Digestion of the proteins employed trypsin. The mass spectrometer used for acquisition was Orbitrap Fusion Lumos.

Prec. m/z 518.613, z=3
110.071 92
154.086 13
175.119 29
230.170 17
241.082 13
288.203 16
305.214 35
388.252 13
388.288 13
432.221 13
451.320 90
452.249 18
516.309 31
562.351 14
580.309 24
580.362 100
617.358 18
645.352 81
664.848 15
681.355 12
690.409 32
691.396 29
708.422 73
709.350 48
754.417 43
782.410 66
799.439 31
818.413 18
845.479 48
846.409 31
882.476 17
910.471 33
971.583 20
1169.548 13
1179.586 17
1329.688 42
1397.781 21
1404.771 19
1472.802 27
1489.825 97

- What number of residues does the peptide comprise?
  The peptide has 7 residues.

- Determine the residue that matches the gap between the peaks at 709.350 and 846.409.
  Delta = 137.059; match: histidine (H) (residue mass 137.059).

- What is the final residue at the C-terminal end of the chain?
  Lysine, symbol K.

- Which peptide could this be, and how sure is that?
  1. (tmtpro)-M(ox)QEHQEK(tmtpro) [0.99]

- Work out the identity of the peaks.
  110.071: imm. H, 305.214: cleaved tag, 451.320: y_1, 452.249: b_1, 516.309: b_2-CH4SO, 562.351: y_2-H2O, 580.309: b_2, 580.362: y_2, 645.352: b_3-CH4SO, 681.355: a_3, 690.409: y_3-H2O, 691.396: y_3-NH3, 708.422: y_3, 709.350: b_3, 782.410: b_4-CH4SO, 818.413: a_4, 845.479: y_4, 846.409: b_4, 910.471: b_5-CH4SO

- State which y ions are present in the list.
  y1, y2, y3 and y4.